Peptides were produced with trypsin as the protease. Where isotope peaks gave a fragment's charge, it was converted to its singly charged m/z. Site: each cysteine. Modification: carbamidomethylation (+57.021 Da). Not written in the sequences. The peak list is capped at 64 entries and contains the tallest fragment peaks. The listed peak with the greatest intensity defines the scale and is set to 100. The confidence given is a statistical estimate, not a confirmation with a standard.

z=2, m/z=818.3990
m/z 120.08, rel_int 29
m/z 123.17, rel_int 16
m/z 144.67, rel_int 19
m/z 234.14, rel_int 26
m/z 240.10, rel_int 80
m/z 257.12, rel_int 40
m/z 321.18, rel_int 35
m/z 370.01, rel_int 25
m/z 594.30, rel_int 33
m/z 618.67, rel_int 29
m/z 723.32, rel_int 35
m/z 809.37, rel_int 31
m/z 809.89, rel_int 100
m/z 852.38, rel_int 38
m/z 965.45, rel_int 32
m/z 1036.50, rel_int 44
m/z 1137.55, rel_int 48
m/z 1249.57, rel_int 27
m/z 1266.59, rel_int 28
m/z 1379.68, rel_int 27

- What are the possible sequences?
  {"QQLETALEECISSK": 0.99}

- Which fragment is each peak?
  809.89 -> precursor-NH3 2+; 240.10 -> b2-NH3; 1137.55 -> y10; 1036.50 -> y9; 257.12 -> b2; 852.38 -> y7; 321.18 -> y3; 594.30 -> y5; 965.45 -> y8; 1266.59 -> y11; 1249.57 -> y11-NH3; 1379.68 -> y12; 234.14 -> y2

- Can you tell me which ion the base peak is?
  The signal at m/z 809.89 corresponds to precursor-NH3 2+, namely the whole peptide after loss of ammonia.

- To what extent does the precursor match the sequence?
  Error +0.8 ppm vs. calculated m/z 818.3984.

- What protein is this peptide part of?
  E3 UFM1-protein ligase 1 homolog (LOC113497894, A0A7E5VYR9, Trichoplusia ni), residues 304 to 317.

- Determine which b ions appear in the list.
  b2.